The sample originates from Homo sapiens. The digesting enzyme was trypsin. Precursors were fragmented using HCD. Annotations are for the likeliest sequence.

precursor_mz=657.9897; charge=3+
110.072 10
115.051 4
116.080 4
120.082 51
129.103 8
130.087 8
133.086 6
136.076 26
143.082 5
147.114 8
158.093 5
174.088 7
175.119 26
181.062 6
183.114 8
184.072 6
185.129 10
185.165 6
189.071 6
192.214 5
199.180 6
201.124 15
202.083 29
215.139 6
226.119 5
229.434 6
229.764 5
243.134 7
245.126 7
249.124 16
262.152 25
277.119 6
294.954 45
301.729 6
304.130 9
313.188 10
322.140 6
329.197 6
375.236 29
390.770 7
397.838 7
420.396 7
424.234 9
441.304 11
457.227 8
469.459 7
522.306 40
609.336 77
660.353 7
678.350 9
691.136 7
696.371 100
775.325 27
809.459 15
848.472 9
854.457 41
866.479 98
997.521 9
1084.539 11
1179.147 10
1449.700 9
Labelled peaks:
mz,ion
696.371,y(6)
866.479,y(8)
609.336,y(5)
120.082,imm(F)
522.306,y(4)
375.236,y(3)
202.083,b(2)
775.325,b(8)
175.119,y(1)
262.152,y(2)
201.124,LS internal
809.459,y(7)
1084.539,y(10)
848.472,y(8)-H2O
997.521,y(9)
678.350,y(6)-H2O
304.130,SSF-H2O internal
183.114,LS-H2O internal
174.088,a(2)
245.126,y(2)-NH3
322.140,SSF internal
184.072,b(2)-H2O
189.071,MG internal
158.093,y(1)-NH3
Plausible peptides:
1. NSSQGSVDLSMGLSSFISR (prob. 0.99)
PTMs: none | Mass error: +5.3 ppm | Bonds covered: 12 of 18 | Taxon: Homo sapiens | Observed mass: 1970.947 Da